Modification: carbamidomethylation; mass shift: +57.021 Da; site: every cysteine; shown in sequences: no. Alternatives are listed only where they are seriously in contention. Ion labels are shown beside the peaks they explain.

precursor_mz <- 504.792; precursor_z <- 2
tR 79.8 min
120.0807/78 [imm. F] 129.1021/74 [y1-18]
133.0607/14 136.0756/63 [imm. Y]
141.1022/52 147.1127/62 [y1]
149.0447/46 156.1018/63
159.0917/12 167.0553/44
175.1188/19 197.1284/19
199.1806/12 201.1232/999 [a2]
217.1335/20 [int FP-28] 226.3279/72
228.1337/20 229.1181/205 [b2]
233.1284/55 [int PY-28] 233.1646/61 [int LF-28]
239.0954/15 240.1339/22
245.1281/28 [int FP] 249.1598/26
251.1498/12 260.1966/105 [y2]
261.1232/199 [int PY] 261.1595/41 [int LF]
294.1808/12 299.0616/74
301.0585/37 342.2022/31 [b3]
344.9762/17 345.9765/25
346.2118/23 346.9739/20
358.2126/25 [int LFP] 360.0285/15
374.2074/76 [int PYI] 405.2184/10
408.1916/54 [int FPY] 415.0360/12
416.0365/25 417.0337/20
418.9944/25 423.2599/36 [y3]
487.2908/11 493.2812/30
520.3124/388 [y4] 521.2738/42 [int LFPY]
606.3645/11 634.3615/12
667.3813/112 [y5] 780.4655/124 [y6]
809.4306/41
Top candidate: DILFPYIK [high, 99%]
Modifications: none
Molecular formula: C51H77N9O12
Calculated monoisotopic mass: 1007.5692 Da
Bonds covered: 6 of 7
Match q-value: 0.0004
Protein: Enolase-phosphatase E1 (Enoph1, Q5PPH0)
Location: 29-36
Organism: Rattus norvegicus
Precursor neutral mass: 1007.569 Da
Residues the ladder does not order: D1-I2

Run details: This sample is of Rattus norvegicus origin. The sample: strain: Brown Norway; material: visual cortex. Enzyme used for proteolysis: trypsin. Instrument used: Orbitrap Exploris 480.